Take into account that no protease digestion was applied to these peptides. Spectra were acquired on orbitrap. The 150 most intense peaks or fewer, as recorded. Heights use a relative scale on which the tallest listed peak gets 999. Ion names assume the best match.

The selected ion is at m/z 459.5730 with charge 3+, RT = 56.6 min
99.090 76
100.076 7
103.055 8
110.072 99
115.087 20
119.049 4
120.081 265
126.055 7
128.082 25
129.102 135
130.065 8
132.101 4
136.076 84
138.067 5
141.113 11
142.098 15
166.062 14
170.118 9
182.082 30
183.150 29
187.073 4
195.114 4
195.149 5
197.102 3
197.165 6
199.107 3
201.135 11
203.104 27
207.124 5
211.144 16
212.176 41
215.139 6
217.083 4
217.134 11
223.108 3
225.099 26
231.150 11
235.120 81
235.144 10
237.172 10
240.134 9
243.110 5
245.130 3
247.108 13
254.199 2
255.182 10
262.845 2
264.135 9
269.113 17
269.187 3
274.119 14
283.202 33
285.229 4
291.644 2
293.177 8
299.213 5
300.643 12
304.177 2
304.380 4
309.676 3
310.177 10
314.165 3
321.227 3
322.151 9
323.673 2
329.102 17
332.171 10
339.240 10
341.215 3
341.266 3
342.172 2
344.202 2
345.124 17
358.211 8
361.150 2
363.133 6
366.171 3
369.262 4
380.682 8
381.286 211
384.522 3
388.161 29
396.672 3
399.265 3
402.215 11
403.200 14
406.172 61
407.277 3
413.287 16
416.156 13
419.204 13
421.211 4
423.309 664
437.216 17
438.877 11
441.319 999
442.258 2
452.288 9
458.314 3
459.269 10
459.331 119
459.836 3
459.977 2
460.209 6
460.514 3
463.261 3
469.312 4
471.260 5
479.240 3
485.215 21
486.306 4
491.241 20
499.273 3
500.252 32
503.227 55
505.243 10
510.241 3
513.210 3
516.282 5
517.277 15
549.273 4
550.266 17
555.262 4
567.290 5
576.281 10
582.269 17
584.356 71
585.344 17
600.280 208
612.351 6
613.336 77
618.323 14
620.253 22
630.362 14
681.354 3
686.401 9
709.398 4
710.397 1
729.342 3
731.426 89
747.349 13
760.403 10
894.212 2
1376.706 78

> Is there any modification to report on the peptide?
None to report.

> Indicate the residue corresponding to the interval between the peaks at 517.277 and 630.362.
Observed difference: 113.085. Matching residue: leucine or isoleucine (L/I). Residue mass: 113.084.

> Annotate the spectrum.
182.08: y(1); 269.11: y(2); 406.17: y(3); 503.23: y(4); 600.28: y(5); 300.64: y(5)++; 747.35: y(6); 479.24: y(8)++; 517.28: b(4); 630.36: b(5); 388.16: y(3)-H2O; 485.22: y(4)-H2O; 243.11: y(4)-H2O++; 582.27: y(5)-H2O; 729.34: y(6)-H2O; 274.12: b(2)-H2O; 402.22: b(3)-H2O; 403.20: b(3)-NH3; 499.27: b(4)-H2O; 500.25: b(4)-NH3; 612.35: b(5)-H2O; 613.34: b(5)-NH3; 760.40: b(6)-NH3; 264.14: a(2); 1376.71: precursor; 322.15: internal-PHS; 332.17: internal-PPH; 339.24: internal-KPI; 358.21: internal-PIF; 419.20: internal-PPHS; 486.31: internal-KPIF; 110.07: immonium H; 120.08: immonium F; 136.08: immonium Y

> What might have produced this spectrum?
* QYKPIFPPHSY | firm, 99%